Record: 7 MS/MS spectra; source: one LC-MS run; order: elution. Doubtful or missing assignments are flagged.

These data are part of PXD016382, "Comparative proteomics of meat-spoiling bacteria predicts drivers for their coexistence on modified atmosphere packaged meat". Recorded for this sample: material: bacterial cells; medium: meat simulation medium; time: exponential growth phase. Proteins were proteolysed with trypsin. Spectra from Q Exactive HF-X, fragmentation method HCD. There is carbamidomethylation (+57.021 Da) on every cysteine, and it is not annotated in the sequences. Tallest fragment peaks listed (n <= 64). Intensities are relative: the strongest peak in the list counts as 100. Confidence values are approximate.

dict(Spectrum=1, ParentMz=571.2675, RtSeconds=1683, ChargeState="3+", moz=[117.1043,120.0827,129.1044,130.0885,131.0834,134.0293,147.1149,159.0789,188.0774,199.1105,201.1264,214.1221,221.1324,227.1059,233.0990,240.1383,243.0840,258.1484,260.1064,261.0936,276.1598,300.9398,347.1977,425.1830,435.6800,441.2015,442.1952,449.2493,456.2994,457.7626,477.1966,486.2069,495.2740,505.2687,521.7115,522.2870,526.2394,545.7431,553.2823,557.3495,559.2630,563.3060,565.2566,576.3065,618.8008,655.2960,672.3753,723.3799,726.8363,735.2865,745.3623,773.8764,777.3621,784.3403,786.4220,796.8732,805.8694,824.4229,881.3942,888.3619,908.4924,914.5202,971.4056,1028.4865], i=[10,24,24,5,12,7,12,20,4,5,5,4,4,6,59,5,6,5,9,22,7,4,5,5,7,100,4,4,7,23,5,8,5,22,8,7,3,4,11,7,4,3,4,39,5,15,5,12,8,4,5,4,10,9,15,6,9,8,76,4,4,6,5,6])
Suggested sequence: TGTTDHAGM(+15.99)TFAGTAEK (confidence 99%)
Share of listed intensity explained: 37%
Bonds covered: 12 of 16
Assigned peaks:
* 120.08 = immonium F
* 129.10 = y1-H2O+
* 130.09 = y1-NH3+
* 131.08 = a2+
* 147.11 = y1+
* 159.08 = b2+
* 258.15 = y2-H2O+
* 276.16 = y2+
* 347.20 = y3+
* 425.18 = internal TDHA
* 435.68 = b9-H2O++
* 486.21 = b10-H2O++
* 505.27 = y5+
* 565.26 = parent-H2O+++
* 576.31 = y6+
* 618.80 = y12++
* 723.38 = y7+
* 726.84 = y14++
* 745.36 = y15-CH4SO++
* 773.88 = y16-CH4SO++
* 777.36 = y15++
* 796.87 = y16-H2O++
* 805.87 = y16++
* 824.42 = y8+
* 888.36 = b9+
* 971.41 = b10-H2O+
* 1028.49 = y10+

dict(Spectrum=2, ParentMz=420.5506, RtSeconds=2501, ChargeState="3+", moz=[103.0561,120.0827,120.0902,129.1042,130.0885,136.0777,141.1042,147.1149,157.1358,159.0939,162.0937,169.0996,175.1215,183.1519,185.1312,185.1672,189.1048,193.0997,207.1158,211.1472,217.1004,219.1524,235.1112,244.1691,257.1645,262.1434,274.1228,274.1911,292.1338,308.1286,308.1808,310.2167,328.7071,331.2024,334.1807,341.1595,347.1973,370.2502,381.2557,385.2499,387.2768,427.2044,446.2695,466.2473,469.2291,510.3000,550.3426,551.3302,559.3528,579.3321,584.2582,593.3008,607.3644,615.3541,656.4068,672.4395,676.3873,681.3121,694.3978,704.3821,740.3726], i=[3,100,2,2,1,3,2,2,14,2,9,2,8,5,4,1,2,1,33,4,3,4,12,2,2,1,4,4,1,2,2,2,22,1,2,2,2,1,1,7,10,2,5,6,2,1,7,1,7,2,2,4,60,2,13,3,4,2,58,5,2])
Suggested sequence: RPPDLPDYMR (confidence 85%)
Share of listed intensity explained: 7%
Bonds covered: 5 of 9
Species: Brochothrix thermosphacta
Assigned peaks:
* 136.08 = immonium Y
* 175.12 = y1+
* 341.16 = y5++
* 466.25 = b4+
* 469.23 = y3+
* 579.33 = b5+
* 584.26 = y4+
* 676.39 = b6+
* 681.31 = y5+

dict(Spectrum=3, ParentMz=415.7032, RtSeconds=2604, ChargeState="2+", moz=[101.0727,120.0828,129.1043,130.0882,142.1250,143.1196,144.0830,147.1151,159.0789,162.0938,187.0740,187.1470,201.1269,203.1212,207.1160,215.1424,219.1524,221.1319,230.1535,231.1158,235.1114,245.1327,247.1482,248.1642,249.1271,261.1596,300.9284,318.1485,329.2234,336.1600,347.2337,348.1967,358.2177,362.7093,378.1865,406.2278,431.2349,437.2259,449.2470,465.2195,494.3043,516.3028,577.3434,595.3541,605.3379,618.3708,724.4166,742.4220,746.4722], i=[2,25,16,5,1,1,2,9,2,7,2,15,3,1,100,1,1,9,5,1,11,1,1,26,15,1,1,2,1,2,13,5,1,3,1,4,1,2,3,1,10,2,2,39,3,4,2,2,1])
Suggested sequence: MFNFGSK (confidence 60%)
Assigned peaks:
* 120.08 = immonium F
* 130.09 = y1-NH3+
* 147.12 = y1+

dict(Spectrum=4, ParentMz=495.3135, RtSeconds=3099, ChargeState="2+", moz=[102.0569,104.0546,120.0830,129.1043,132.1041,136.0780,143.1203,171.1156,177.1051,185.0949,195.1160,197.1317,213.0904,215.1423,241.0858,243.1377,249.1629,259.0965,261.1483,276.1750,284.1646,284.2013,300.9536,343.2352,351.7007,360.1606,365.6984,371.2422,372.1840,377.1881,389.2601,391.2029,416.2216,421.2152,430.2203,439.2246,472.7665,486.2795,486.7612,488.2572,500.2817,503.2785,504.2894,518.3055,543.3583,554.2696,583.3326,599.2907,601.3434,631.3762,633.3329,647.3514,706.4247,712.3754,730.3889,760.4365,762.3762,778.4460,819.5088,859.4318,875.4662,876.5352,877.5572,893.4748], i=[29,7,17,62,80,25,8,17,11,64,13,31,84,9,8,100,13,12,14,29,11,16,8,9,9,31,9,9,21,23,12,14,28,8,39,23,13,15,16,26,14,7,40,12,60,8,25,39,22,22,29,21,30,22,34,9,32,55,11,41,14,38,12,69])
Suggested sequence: LGLYPSVLK (confidence 90%)
Share of listed intensity explained: 17%
Bonds covered: 4 of 8
Species: Brochothrix thermosphacta
Assigned peaks:
* 129.10 = y1-H2O+
* 136.08 = immonium Y
* 143.12 = a2+
* 171.12 = b2+
* 215.14 = y4-NH3++
* 284.20 = b3+
* 543.36 = y5+
* 706.42 = y6+
* 819.51 = y7+
* 876.54 = y8+

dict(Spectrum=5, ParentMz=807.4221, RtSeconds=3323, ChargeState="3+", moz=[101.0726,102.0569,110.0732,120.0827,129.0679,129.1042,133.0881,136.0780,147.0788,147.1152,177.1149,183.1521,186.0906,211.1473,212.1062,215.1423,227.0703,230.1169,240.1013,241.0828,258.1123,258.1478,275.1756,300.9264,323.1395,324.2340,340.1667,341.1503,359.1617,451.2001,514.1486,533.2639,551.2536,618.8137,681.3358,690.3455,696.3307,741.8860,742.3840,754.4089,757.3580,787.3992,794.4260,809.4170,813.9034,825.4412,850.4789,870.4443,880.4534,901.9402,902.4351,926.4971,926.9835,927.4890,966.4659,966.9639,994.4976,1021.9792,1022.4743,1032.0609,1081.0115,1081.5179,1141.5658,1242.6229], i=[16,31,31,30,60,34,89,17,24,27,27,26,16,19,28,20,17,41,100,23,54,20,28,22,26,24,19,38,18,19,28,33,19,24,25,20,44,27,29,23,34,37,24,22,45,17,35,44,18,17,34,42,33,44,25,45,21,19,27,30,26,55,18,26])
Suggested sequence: GDANPILLIDEDEVTAGHAASVGR (confidence 90%)
Share of listed intensity explained: 24%
Bonds covered: 9 of 23
Species: Brochothrix thermosphacta
Assigned peaks:
* 102.06 = immonium E
* 110.07 = immonium H
* 551.25 = b6-NH3+
* 754.41 = y8+
* 757.36 = y15++
* 813.90 = y16++
* 825.44 = y9+
* 870.44 = y17++
* 926.50 = y10+
* 926.98 = y18++
* 927.49 = y18++ 13C
* 966.47 = b19++
* 966.96 = b19++ 13C
* 1032.06 = y20++

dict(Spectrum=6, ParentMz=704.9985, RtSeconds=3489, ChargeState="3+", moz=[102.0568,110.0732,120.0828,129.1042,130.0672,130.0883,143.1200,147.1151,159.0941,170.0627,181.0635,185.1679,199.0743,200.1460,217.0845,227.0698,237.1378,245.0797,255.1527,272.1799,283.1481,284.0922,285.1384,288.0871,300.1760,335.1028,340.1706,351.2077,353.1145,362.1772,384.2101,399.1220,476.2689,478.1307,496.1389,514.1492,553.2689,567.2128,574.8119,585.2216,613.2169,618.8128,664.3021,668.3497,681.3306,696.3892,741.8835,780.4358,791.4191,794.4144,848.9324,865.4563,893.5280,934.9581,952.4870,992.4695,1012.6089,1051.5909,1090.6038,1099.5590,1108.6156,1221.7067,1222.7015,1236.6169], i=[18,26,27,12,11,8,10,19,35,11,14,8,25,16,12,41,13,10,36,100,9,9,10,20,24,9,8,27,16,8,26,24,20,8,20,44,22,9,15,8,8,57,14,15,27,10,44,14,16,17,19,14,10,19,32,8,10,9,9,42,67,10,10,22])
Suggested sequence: EDGDDVFVHFSAIQSDGFK (confidence 99%)
Share of listed intensity explained: 57%
Bonds covered: 15 of 18
Species: Brochothrix thermosphacta
Assigned peaks:
* 102.06 = a1+
* 110.07 = immonium H
* 120.08 = immonium F
* 129.10 = y1-H2O+
* 130.09 = y1-NH3+
* 147.12 = y1+
* 217.08 = a2+
* 227.07 = b2-H2O+
* 237.14 = internal VH
* 245.08 = b2+
* 284.09 = b3-H2O+
* 285.14 = internal HF
* 288.09 = internal DGD
* 351.21 = y3+
* 362.18 = internal DVF
* 384.21 = internal FVH
* 399.12 = b4-H2O+
* 514.15 = b5-H2O+
* 553.27 = y5+
* 613.22 = b6-H2O+
* 618.81 = y11++
* 664.30 = y6-NH3+
* 668.35 = y12++
* 681.33 = y6+
* 741.88 = y13++
* 791.42 = y14++
* 794.41 = y7+
* 848.93 = y15++
* 865.46 = y8+
* 934.96 = y17++
* 952.49 = y9+
* 992.47 = y18++
* 1099.56 = y10+
* 1236.62 = y11+
Further peaks fit a co-eluting peptide: WLGGTLTNFGTIK (2+, m/z 704.40): b2+ 300.18, y7+ 780.44, y8+ 893.53, y10+ 1051.59, y11+ 1108.62, y12+ 1221.71

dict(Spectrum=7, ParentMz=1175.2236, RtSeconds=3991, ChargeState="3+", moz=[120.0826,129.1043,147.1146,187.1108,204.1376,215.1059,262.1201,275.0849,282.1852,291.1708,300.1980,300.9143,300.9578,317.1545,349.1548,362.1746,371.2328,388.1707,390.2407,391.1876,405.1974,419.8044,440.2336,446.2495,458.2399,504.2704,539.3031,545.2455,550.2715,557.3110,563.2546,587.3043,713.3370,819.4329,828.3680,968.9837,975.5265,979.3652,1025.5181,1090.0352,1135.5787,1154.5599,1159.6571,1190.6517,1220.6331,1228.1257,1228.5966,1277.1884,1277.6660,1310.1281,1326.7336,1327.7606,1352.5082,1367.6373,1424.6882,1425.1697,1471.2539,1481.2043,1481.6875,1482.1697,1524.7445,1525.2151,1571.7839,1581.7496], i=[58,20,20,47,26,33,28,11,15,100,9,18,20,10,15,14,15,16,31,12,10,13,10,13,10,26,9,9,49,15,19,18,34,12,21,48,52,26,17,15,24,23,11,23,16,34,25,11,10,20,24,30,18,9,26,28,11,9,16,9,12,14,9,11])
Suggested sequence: DVFNSLDDYFEEIGNEDMTVSKPNFIIEDK (confidence 90%)
Share of listed intensity explained: 40%
Bonds covered: 15 of 29
Species: Brochothrix thermosphacta
Assigned peaks:
* 120.08 = immonium F
* 129.10 = y1-H2O+
* 147.11 = y1+
* 187.11 = a2+
* 215.11 = b2+
* 349.15 = internal FNS
* 362.17 = b3+
* 391.19 = y3+
* 504.27 = y4+
* 545.25 = b5-H2O+
* 563.25 = b5+
* 968.98 = y17++
* 975.53 = y8+
* 1025.52 = y18++
* 1090.04 = y19++
* 1154.56 = y20++
* 1190.65 = y10+
* 1228.13 = y21++
* 1424.69 = y24++
* 1481.20 = y25++
* 1524.74 = y26++
* 1581.75 = y27++